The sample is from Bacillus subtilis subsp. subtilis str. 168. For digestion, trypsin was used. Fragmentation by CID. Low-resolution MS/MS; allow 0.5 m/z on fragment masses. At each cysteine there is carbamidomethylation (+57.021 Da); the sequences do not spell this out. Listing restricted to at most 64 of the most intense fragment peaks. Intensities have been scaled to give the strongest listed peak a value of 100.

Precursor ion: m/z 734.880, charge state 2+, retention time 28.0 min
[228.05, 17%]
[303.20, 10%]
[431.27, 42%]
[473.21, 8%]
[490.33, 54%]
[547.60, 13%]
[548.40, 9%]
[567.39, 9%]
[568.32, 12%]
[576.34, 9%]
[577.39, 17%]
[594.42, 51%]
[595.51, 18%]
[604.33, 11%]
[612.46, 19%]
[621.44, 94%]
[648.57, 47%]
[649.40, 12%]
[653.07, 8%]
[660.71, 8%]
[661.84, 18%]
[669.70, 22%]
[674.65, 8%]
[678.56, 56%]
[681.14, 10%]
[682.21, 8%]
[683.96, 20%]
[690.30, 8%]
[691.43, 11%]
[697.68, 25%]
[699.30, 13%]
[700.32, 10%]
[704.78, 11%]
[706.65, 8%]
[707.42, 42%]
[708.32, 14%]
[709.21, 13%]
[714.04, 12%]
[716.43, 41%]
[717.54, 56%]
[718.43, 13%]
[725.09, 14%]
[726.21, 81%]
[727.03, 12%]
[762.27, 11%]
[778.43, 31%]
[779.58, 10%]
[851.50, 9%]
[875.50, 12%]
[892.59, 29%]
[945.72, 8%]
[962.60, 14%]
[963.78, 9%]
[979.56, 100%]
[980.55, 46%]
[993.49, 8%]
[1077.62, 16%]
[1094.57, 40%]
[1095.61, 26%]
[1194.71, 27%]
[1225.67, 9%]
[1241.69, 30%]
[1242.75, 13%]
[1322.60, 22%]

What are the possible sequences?
LNFDSNALYRQK
Certainty: high
Alternative assignments: none

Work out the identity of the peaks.
228.05 b2
431.27 y3
473.21 b4-NH3
490.33 b4
576.34 y4-H2O
577.39 b5 or y4-NH3
594.42 y4
595.51 y4 isotope
621.44 y10 2+
653.07 b11-H2O 2+
678.56 y11 2+
691.43 b6
707.42 y5
708.32 y5 isotope
726.21 precursor-H2O 2+
762.27 b7
778.43 y6
779.58 y6 isotope
875.50 b8
892.59 y7
962.60 y8-NH3
963.78 y8-NH3 isotope
979.56 y8
980.55 y8 isotope
1077.62 y9-NH3
1094.57 y9
1095.61 y9 isotope
1194.71 b10
1241.69 y10
1242.75 y10 isotope
1322.60 b11